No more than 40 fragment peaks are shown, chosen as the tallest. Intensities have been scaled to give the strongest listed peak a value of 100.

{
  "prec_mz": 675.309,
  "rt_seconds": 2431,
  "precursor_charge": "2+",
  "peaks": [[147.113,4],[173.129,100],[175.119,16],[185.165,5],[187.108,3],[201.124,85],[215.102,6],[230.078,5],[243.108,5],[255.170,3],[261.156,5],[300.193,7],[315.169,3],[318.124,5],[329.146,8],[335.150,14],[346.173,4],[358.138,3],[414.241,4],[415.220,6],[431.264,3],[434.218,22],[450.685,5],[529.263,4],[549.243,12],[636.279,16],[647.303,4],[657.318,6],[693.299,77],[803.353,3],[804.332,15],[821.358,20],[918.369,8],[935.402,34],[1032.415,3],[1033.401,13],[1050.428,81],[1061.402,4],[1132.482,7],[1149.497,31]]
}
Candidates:
* SLVDNQGSDVC(+57.02)R (confidence 99%)
Modifications: carbamidomethylation on C11 | Monoisotopic mass: 1348.6041 Da | Intensity explained: 92% | Bonds covered: 10 of 11 | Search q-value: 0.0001 | Observed mass: 1348.603 Da
Peak annotations:
173.13: a2
175.12: y1
187.11: internal VD-CO
201.12: b2
215.10: internal VD
230.08: internal DN
243.11: internal NQ
300.19: b3
318.12: y2-NH3
329.15: internal VDN
335.15: y2
358.14: internal DNQ
415.22: b4
434.22: y3
529.26: b5
549.24: y4
636.28: y5
657.32: b6
693.30: y6
803.35: y7-H2O
804.33: y7-NH3
821.36: y7
918.37: y8-NH3
935.40: y8
1032.42: y9-H2O
1033.40: y9-NH3
1050.43: y9
1149.50: y10

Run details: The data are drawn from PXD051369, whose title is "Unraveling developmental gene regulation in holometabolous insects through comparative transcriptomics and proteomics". Sample: Bombyx mori. Sample conditions: material: whole animal; time: egg, freshly laid (white); stage: egg. The protease used was trypsin. Recorded with HCD fragmentation (instrument: Orbitrap Exploris 480).